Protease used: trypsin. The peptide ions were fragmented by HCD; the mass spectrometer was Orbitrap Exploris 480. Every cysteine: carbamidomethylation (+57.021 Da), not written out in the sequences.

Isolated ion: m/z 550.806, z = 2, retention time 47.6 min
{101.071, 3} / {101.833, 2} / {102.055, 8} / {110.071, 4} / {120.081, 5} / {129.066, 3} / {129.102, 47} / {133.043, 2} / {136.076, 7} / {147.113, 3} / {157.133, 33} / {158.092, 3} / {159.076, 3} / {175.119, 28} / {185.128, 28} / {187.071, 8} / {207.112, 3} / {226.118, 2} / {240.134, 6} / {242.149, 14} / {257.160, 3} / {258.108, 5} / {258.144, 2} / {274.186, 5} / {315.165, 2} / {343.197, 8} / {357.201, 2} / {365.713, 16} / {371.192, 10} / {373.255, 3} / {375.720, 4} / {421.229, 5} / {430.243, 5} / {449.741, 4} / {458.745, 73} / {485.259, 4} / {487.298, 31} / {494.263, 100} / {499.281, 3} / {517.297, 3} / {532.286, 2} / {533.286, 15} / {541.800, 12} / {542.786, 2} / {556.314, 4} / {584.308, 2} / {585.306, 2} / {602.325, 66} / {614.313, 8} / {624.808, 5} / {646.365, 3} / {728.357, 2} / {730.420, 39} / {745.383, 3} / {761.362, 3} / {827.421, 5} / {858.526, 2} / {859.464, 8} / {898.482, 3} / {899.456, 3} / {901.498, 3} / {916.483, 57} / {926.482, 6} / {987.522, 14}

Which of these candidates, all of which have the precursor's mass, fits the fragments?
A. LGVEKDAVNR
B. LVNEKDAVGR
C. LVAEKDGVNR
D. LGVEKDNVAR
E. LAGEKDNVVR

E fits best. b and y ions matched: 5 for A, 4 for B, 5 for C, 4 for D and 18 for E.

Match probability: 99%
Annotation: 175.12 is y_1 | 274.19 is y_2 | 373.26 is y_3 | 487.30 is y_4 | 602.33 is y_5 | 730.42 is y_6 | 365.71 is y_6++ | 859.46 is y_7 | 916.48 is y_8 | 458.75 is y_8++ | 987.52 is y_9 | 494.26 is y_9++ | 185.13 is b_2 | 242.15 is b_3 | 371.19 is b_4 | 614.31 is b_6 | 728.36 is b_7 | 827.42 is b_8 | 158.09 is y_1-NH3 | 257.16 is y_2-NH3 | 584.31 is y_5-H2O | 357.20 is y_6-NH3++ | 421.23 is y_7-H2O++ | 899.46 is y_8-NH3 | 449.74 is y_8-H2O++ | 485.26 is y_9-H2O++ | 157.13 is a_2 | 343.20 is a_4 | 541.80 is prec-H2O++ | 101.07 is int. AG-CO | 129.07 is int. AG | 159.08 is int. GE-CO | 187.07 is int. GE | 240.13 is int. EK-H2O | 258.11 is int. AGE | 258.14 is int. EK | 315.17 is int. GEK | 102.06 is immonium E